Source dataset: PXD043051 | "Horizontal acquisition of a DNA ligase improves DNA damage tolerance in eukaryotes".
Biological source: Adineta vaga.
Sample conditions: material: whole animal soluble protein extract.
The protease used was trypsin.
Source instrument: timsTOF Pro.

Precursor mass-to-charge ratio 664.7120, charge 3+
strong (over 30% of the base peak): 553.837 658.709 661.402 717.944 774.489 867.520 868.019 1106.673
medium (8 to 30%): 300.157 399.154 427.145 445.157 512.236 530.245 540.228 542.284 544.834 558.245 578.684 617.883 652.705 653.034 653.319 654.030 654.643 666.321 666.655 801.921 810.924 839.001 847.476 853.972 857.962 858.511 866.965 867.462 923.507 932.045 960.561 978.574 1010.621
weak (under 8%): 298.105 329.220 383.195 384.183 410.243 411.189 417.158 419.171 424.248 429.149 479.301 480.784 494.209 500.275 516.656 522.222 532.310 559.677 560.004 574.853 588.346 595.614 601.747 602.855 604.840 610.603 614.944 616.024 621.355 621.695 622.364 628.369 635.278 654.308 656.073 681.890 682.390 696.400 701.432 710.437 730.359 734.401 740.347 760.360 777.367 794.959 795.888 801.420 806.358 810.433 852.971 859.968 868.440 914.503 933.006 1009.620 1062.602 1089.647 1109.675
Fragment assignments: y9 1009.62; y10 1106.67; y10^2 553.84; y11^2 617.88; y12^2 661.40; y13^2 717.94; y14^2 774.49; y15^2 839.00; y15^3 559.68; y16^2 867.52; y16^3 578.68; y17^2 932.05; y17^3 621.70; b4 445.16; b5 558.25; b15^2 810.43; b16^2 866.97; b17^2 923.51; y10-NH3 1089.65; y10-H2O^2 544.83; y16-H2O^2 858.51; b3-H2O 298.11; b4-H2O 427.15; b5-H2O 540.23; b6-H2O 653.32; b7-H2O 740.35; b8-H2O 868.44; b15-H2O^2 801.42; b15-NH3^2 801.92; b16-H2O^2 857.96; b17-H2O^2 914.50; a5 530.25; p-H2O^3 658.71; int(GEI) 300.16; int(LSK) 329.22; int(SKPP) 410.24; b16^2 iso1 867.46; y16^2 iso1 868.02; y9 iso1 1010.62
Possible identities:
  EEGEILSKPPTRPANILK [very high]
PTMs: none
Elemental formula: C88H150N24O28
Calculated mass: 1991.1051 Da
Backbone bonds with an ion: 12 of 17
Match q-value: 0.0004
Neutral mass: 1991.114 Da
Order not shown by the fragments: P10-N15